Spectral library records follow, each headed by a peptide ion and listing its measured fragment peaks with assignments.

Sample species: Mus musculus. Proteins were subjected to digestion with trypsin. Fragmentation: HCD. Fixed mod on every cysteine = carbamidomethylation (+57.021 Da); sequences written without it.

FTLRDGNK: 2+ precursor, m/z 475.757
70.066	19	?
72.081	33	?
74.061	4	immonium T
84.045	8	?
84.081	42	immonium K-NH3
86.097	44	immonium L/I
101.071	5	?
102.055	6	?
110.072	28	?
112.087	4	immonium R-NH3
116.070	4	?
120.081	52	immonium F
128.107	4	?
129.102	100	y1-H2O
130.086	22	y1-NH3
136.076	22	?
143.118	24	?
147.113	32	y1
157.097	6	?
169.097	3	?
171.112	12	?
173.128	6	?
175.119	30	?
176.107	6	?
185.091	4	?
187.144	4	?
189.124	4	?
201.123	7	?
209.103	4	?
211.145	5	?
215.139	4	?
217.309	10	?
218.150	4	?
221.129	10	a2
230.075	3	?
233.164	3	?
242.151	4	?
244.165	4	?
246.181	4	?
247.145	3	?
249.123	3	b2
255.145	7	?
258.145	3	?
261.155	3	y2
272.172	8	?
274.153	4	?
288.204	4	?
318.174	10	y3
329.688	7	?
360.197	5	?
402.224	4	y7 2+
426.308	8	?
457.268	4	?
458.241	8	?
466.231	3	?
466.744	8	precursor-H2O 2+
467.242	10	precursor-NH3 2+
516.234	7	?
536.317	5	?
580.322	3	?
633.334	6	b5
657.374	12	?
658.372	20	?
804.400	4	b7
Confidence: 0.99